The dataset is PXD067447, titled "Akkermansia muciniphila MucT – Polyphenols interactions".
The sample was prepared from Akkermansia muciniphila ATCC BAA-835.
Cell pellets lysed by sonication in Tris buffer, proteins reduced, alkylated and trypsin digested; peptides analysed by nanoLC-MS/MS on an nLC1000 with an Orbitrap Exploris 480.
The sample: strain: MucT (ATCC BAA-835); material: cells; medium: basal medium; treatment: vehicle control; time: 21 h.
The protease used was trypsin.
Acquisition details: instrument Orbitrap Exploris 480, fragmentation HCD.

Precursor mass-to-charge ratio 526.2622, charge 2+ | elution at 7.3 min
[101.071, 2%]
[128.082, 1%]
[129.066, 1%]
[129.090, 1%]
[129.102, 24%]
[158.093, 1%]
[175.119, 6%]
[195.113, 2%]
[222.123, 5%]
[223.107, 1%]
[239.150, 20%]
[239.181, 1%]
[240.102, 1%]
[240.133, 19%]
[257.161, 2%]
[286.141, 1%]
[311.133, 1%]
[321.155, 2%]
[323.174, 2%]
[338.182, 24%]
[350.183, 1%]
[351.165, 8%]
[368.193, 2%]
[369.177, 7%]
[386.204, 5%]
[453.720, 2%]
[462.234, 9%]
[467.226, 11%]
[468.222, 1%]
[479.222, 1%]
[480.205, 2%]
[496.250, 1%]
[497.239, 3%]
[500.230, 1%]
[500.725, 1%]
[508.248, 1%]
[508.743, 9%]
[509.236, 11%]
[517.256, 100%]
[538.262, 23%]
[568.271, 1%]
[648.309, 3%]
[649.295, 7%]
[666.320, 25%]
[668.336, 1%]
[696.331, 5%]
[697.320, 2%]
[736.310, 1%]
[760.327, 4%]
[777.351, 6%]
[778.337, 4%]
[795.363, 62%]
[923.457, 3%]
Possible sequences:
1) QKEQAEYR, 99%
Monoisotopic mass: 1050.5094 Da
Measured neutral mass: 1050.510 Da
Stretches of unproven order: none
Marked peaks:
  175.119 y1
  338.182 y2
  467.226 y3
  538.262 y4
  666.320 y5
  795.363 y6
  923.457 y7
  462.234 y7++
  257.161 b2
  386.204 b3
  158.093 y1-NH3
  321.155 y2-NH3
  648.309 y5-H2O
  649.295 y5-NH3
  777.351 y6-H2O
  778.337 y6-NH3
  453.720 y7-NH3++
  239.150 b2-H2O
  240.133 b2-NH3
  368.193 b3-H2O
  369.177 b3-NH3
  496.250 b4-H2O
  497.239 b4-NH3
  568.271 b5-NH3
  696.331 b6-H2O
  697.320 b6-NH3
  101.071 a1
  517.256 prec-H2O++